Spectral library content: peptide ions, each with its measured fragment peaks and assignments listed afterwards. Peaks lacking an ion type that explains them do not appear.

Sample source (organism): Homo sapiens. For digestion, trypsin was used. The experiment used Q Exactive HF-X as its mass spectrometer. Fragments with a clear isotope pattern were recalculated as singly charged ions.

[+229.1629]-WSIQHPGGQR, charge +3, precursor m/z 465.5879
  101.071		122 imm. Q
  110.072		999 imm. H
  112.087		60 imm. R-NH3
  155.082		39 int PG
  158.093		73 y1-NH3+
  175.119		349 y1+
  212.104		38 int PGG
  230.171		645 tag ion
  340.162		61 int PGGQ
  360.200		34 y3+
  388.256		48 a1+
  400.195		39 y4-NH3+
  416.250		135 b1+
  417.222		275 y4+
  475.288		41 a2+
  485.273		71 b2-H2O+
  497.247		100 y5-NH3+
  503.283		452 b2+
  514.275		761 y5+
  588.372		117 a3+
  598.357		63 b3-H2O+
  616.367		264 b3+
  716.432		40 a4+
  744.427		100 b4+
Certainty: 0.99

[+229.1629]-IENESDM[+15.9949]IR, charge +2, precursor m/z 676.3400
  102.055		79 imm. E
  112.087		67 imm. R-NH3
  158.093		144 y1-NH3+
  175.119		588 y1+
  230.171		999 tag ion
  271.178		121 y2-NH3+
  288.204		274 y2+
  315.260		143 a1+
  343.255		155 b1+
  371.241		424 y3-CH4SO+
  435.240		43 y3+
  472.298		120 b2+
  573.301		88 y5-CH4SO+
  586.341		79 b3+
  687.389		46 a4+
  715.384		123 b4+
  816.386		83 y7-CH4SO+
  889.450		78 a6+
  917.445		386 b6+
  945.430		120 y8-CH4SO+
  1000.481		172 b7-CH4SO+
  1351.673		145 precursor+
Certainty: 0.99